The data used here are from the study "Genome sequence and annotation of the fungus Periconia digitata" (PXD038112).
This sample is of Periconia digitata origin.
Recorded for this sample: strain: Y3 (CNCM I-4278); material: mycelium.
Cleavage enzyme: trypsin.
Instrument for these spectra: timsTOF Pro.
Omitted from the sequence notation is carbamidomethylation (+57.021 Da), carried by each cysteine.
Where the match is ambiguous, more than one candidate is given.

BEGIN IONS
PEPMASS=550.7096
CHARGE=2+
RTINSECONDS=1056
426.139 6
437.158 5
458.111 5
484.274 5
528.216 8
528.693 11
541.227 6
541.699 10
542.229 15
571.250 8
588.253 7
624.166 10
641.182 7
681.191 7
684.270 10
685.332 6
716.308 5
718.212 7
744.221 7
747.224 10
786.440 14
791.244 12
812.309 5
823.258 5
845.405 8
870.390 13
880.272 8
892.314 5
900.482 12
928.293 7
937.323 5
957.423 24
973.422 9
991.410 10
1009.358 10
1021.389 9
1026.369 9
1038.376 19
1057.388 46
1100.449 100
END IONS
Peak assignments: {"641.182": "y4", "791.244": "b7", "541.699": "precursor-H2O 2+"}
Suggested sequence: SSALTDYYK with an iron(III) ion in place of three protons (+52.911 Da) (unlocalised) - long shot, 35%